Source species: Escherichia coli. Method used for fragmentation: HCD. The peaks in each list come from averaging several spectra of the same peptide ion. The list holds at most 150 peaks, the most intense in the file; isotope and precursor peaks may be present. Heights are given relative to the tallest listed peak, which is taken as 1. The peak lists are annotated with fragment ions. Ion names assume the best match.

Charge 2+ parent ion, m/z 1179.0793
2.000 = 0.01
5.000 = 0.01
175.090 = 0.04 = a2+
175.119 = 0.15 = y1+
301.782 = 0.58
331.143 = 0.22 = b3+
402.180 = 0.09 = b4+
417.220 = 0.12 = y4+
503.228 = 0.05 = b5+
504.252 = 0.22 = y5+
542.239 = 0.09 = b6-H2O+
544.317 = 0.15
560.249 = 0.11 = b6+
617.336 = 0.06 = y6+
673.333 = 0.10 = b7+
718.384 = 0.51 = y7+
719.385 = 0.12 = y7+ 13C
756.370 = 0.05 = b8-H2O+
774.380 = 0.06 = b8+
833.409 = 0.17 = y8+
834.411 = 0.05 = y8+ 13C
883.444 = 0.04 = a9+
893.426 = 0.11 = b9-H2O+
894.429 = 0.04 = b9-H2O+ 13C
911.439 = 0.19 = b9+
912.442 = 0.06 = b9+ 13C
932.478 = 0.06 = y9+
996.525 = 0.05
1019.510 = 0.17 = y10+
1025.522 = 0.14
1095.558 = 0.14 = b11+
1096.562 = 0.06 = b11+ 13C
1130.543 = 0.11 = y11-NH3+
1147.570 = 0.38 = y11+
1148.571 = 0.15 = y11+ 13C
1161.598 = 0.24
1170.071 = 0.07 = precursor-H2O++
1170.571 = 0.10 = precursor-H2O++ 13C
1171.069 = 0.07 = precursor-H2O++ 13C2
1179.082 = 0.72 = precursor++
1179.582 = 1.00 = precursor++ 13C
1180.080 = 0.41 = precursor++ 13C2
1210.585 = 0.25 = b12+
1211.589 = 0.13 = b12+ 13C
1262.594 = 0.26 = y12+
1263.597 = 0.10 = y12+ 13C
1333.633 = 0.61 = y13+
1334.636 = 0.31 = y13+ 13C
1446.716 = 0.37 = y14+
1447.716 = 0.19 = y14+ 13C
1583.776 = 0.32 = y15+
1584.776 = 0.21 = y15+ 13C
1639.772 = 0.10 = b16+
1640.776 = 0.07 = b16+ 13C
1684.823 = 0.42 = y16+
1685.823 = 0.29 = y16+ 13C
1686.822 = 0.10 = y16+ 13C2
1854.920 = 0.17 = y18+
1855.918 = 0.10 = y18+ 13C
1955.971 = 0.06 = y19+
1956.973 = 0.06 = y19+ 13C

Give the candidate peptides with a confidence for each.
#1 AMQATGITHLADQSVDTLSGGQR (0.99)